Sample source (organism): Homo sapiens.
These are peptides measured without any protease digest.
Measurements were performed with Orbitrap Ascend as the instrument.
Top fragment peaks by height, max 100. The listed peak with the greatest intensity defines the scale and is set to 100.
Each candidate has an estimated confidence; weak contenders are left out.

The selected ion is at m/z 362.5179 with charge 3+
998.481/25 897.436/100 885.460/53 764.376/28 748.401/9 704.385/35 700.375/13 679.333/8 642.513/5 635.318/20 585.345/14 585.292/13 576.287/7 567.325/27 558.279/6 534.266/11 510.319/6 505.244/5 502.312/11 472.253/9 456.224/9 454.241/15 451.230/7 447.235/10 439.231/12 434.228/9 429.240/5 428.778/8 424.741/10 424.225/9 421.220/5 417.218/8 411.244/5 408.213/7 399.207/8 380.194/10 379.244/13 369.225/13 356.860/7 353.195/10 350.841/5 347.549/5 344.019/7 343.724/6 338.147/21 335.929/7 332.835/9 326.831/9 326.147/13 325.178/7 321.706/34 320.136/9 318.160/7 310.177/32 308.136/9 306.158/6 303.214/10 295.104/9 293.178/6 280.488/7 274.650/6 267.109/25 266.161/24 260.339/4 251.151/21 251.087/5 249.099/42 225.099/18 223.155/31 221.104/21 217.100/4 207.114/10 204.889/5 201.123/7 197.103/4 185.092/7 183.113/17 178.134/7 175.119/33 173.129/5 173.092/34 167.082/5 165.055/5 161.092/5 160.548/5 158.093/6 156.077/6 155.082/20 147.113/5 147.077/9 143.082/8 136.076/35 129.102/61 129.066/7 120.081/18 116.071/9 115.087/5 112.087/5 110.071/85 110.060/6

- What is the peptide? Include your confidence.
  AEHLTSHKY (99%)

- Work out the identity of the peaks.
  110.071 [H immonium] | 136.076 [Y immonium] | 147.077 [y2-NH3^2+] | 173.092 [a2] | 308.136 [int TSH-H2O] | 310.177 [y2] | 318.160 [y5^2+] | 320.136 [b3-H2O] | 326.147 [int TSH] | 338.147 [b3] | 353.195 [int SHK] | 380.194 [int EHL] | 434.228 [y7-H2O^2+] | 439.231 [int HLTS] | 447.235 [y3] | 451.230 [b4] | 454.241 [int TSHK] | 534.266 [y4] | 635.318 [y5] | 748.401 [y6] | 885.460 [y7]

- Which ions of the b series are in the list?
  b3 and b4.

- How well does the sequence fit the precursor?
  theoretical_mz=362.5173; error=+1.6 ppm.